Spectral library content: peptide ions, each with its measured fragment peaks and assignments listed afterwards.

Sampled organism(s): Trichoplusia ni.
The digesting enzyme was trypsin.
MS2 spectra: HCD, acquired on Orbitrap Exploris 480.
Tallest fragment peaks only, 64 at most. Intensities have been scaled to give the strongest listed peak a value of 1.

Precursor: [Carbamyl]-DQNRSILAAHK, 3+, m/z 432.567
539.330   1.000 y5; 426.246   0.957 y4; 644.275   0.686 b5; 284.172   0.578 y2;
131.045   0.454 a1; 757.358   0.394 b6; 159.040   0.382 b1; 505.300   0.355 y9^2;
266.161   0.341 y2-H2O; 355.209   0.325 y3; 569.331   0.315 y10^2; 129.102   0.310 y1-H2O;
209.103   0.246 int. AH; 280.140   0.245 int. AAH; 147.113   0.226 y1; 729.363   0.218 a6;
626.264   0.209 b5-H2O; 393.225   0.206 int. LAAH; 627.249   0.204 b5-NH3; 560.815   0.203 y10-NH3^2;
270.168   0.194 y5^2; 601.269   0.193; 156.077   0.179; 557.243   0.178 b4;
166.053   0.166; 854.487   0.162; 365.230   0.156; 616.280   0.151 a5;
726.425   0.148; 130.086   0.146 y1-NH3; 279.125   0.135 b4^2; 698.384   0.132;
133.061   0.131; 714.351   0.126; 257.622   0.122; 343.683   0.120;
740.332   0.119 b6-NH3; 277.085   0.108; 440.298   0.107; 298.151   0.100;
181.108   0.091 int. AH-CO; 292.133   0.091; 411.235   0.089; 213.087   0.088;
213.627   0.086 y4^2; 540.217   0.086 b4-NH3; 443.271   0.085; 486.243   0.085 int. QNRS;
408.236   0.082 y4-H2O; 670.390   0.082; 308.644   0.080; 244.093   0.077;
609.240   0.076; 287.141   0.076; 739.447   0.072 y7; 157.134   0.070 int. LA-CO;
400.219   0.069; 496.290   0.068 y9-H2O^2; 301.139   0.067; 337.200   0.065 y3-H2O;
448.277   0.065 y8^2; 185.128   0.062 int. LA; 837.459   0.059; 739.353   0.058 b6-H2O
Confidence in the match: fairly high, 90%

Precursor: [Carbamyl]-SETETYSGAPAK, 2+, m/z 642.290
315.203   1.000 y3; 794.404   0.515 y8; 693.355   0.419 y7; 530.294   0.408 y6;
923.446   0.335 y9; 242.078   0.317 b2-H2O; 1024.493   0.287 y10; 443.263   0.224 y5;
343.125   0.213 b3-H2O; 147.113   0.203 y1; 217.082   0.170; 231.098   0.169 int. ET;
300.120   0.167; 199.072   0.148; 472.168   0.147 b4-H2O; 129.103   0.147 y1-H2O;
386.240   0.142 y4; 131.045   0.141 b1; 218.150   0.130 y2; 573.219   0.118 b5-H2O;
503.745   0.117 y10-H2O^2; 213.087   0.112 int. ET-H2O; 260.088   0.091 b2; 514.310   0.088;
299.173   0.088; 203.103   0.084 int. ET-CO; 189.087   0.079; 361.136   0.074 b3;
318.130   0.068; 130.065   0.067; 297.194   0.066 y3-H2O; 314.134   0.064;
315.225   0.064; 905.441   0.064 y9-H2O; 145.098   0.060; 989.403   0.059;
1324.590   0.059; 130.086   0.056 y1-NH3; 190.103   0.055; 123.326   0.051;
138.590   0.051; 385.267   0.050; 289.088   0.050; 315.133   0.049;
262.691   0.049
Confidence in the match: fairly high, 90%

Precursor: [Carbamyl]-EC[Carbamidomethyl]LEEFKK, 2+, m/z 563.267
129.102   1.000 y1-H2O; 793.444   0.963 y6; 680.361   0.934 y5; 953.477   0.768 y7;
145.061   0.665 a1; 133.043   0.648 Imm-C(cam); 173.056   0.647 b1; 147.113   0.624 y1;
120.081   0.618 Imm-F; 551.319   0.461 y4; 532.758   0.452; 422.277   0.451 y3;
275.208   0.406 y2; 333.086   0.393 b2; 136.076   0.389; 276.170   0.386 int. FK;
130.086   0.362 y1-NH3; 477.241   0.356 y7^2; 272.070   0.320; 246.127   0.244 int. C[Carbamidomethyl]L-CO;
187.144   0.235; 129.066   0.235; 532.684   0.227; 372.177   0.222 int. LEE;
290.081   0.213; 554.753   0.204 precursor-NH3^2; 662.353   0.203 y5-H2O; 814.364   0.193;
283.145   0.192; 215.139   0.185 int. LE-CO; 403.164   0.180 int. C[Carbamidomethyl]LE; 533.308   0.172 y4-H2O;
307.145   0.164; 244.075   0.157; 541.761   0.148; 355.163   0.148;
911.508   0.145; 259.092   0.142 int. EE; 401.148   0.135; 554.188   0.123;
936.455   0.115 y7-NH3; 242.077   0.114; 385.156   0.114 int. C[Carbamidomethyl]LE-H2O; 243.134   0.112 int. LE;
477.165   0.111; 130.065   0.107; 274.122   0.107 int. C[Carbamidomethyl]L; 508.674   0.106;
514.193   0.104; 257.197   0.100 y2-H2O; 190.083   0.098; 338.135   0.098;
538.650   0.095; 572.390   0.092; 406.158   0.092 int. EEF; 207.112   0.091;
557.636   0.091; 523.678   0.091; 446.171   0.089 b3; 779.892   0.087;
614.341   0.086; 452.371   0.086; 666.359   0.084; 662.636   0.084
Confidence in the match: fairly high, 90%